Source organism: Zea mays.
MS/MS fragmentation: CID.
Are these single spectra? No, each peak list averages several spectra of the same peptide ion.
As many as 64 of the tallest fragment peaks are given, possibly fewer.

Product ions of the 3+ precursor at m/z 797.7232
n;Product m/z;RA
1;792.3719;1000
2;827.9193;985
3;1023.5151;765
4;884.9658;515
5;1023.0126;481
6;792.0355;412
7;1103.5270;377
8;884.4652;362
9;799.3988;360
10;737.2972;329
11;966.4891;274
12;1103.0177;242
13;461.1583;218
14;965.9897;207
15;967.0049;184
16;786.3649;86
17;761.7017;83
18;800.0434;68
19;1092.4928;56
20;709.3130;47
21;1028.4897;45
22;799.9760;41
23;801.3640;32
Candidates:
1) WC(+57.02)NYLPLRPVWDNNDSLTK [90%]
PTMs: carbamidomethylation on C2 | Theoretical neutral mass: 2390.1478 Da | Explained intensity: 90% | Bond coverage: 7 of 18
Fragment assignments:
461.1583: b3+
709.3130: a5+
737.2972: b5+
792.0355: precursor-NH3+++
792.3719: b12-NH3++
827.9193: y14++
884.4652: y15++
884.9658: y15++ 13C
965.9897: y16++
966.4891: y16++ 13C
967.0049: y16++ 13C2
1023.0126: y17++
1023.5151: y17++ 13C
1092.4928: y9+
1103.0177: y18++
1103.5270: b8+